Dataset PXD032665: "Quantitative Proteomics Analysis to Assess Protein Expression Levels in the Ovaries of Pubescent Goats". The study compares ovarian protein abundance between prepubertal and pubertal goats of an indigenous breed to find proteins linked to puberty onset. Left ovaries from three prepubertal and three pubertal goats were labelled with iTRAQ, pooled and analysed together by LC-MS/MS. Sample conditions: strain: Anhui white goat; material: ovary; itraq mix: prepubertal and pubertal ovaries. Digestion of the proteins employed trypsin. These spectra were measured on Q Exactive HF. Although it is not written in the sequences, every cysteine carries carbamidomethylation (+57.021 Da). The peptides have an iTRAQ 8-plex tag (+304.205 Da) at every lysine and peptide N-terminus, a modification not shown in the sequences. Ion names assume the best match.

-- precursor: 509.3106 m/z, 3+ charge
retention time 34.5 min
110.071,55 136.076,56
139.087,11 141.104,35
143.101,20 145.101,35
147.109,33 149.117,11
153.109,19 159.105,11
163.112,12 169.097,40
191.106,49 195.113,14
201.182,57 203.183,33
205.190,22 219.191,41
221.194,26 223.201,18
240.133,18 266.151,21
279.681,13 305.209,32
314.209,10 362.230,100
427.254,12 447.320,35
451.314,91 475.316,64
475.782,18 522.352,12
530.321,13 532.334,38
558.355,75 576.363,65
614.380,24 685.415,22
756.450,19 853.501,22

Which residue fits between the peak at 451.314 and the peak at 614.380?
Gap: 163.066 | Match: tyrosine (Y) | Residue mass: 163.063

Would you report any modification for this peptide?
None to report.

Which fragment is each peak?
362.230 = b1; 451.314 = y1; 558.355 = b3-H2O; 576.363 = b3; 475.316 = b2; 136.076 = Imm-Y; 169.097 = int(PA); 447.320 = a2; 305.209 = whole tag; 614.380 = y2; 685.415 = y3; 853.501 = y5; 266.151 = int(PPA); 756.450 = y4; 240.133 = int(PAA); 475.782 = y6²⁺; 195.113 = int(PP); 427.254 = y5²⁺

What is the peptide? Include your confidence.
GLTPPAAYK
Assignment confidence: 0.99
Could also be: none found